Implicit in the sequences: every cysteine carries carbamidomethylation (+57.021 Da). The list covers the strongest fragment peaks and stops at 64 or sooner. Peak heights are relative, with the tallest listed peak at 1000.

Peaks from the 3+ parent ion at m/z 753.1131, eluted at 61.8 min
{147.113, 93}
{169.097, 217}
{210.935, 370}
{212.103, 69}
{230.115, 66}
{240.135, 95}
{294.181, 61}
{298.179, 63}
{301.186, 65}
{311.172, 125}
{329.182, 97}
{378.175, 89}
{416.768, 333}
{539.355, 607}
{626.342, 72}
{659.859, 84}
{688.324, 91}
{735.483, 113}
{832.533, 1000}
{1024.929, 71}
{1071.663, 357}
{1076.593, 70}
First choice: AASVITTASVIATPAAPPVPPVVK, 0.90
Elemental formula: C104H177N25O30 | Theoretical neutral mass: 2256.3093 Da | Matched intensity: 78% | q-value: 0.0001 | Protein's organism: Brucella abortus | Observed mass: 2256.317 Da | Residues whose order the peaks leave open: A1-S3, I5-T13, P14-A16, P18-V19, P20-V23
What each peak is: 832.53 y8; 539.36 y5; 1071.66 y11; 416.77 y8++; 169.10 PA internal; 311.17 b4-H2O; 735.48 y7; 329.18 b4; 240.14 PAA internal; 147.11 y1; 212.10 b3-H2O; 230.12 b3; 301.19 a4; 294.18 PPV internal

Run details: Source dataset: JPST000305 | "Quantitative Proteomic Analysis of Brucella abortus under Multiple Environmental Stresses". The sample comes from Brucella abortus. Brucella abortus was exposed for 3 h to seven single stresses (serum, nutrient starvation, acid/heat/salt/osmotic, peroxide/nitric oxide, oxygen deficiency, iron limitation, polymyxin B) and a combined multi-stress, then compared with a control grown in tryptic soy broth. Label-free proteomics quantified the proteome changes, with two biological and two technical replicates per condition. Conditions of this sample: strain: 104-M; material: cells. Proteolysis was carried out with trypsin. Analysis was carried out on Q Exactive.